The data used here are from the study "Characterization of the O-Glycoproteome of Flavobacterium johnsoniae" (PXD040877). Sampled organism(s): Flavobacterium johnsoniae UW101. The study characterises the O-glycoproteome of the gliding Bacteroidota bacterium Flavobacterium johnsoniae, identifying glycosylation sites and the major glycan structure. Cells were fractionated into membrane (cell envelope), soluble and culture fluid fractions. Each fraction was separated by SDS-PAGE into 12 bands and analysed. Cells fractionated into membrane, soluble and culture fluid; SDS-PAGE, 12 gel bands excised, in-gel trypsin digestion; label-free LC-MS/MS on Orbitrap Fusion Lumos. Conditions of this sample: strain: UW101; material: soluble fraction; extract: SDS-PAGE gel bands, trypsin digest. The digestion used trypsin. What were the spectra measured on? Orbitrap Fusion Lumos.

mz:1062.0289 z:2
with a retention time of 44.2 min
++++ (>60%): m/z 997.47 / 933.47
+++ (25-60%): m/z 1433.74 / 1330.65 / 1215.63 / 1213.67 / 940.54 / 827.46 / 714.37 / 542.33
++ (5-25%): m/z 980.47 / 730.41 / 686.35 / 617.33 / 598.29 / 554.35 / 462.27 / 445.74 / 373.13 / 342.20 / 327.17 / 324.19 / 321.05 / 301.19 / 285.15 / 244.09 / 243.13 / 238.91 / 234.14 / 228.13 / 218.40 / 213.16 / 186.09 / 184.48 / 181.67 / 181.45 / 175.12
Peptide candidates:
1. GLNEEFGYTTAILGDLQGPK, probability 90%
Mods: none; Elemental formula: C95H147N23O32; Error: -7.1 ppm; Intensity explained: 27%; Cleavages seen: 8 of 19; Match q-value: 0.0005; Protein match: Pyruvate kinase (Fjoh_1141, A5FKV1); Protein positions: 55-74; Measured neutral mass: 2122.043 Da; Residues whose order the peaks leave open: G1-N3, E4-F6, G7-Y8, T9-A11, G14-D15, L16-Q17, G18-K20
Annotation:
285.15,b3
301.19,y3
373.13,internal-NEE
542.33,y5
714.37,y7
827.46,y8
940.54,y9
1213.67,y12
1433.74,y14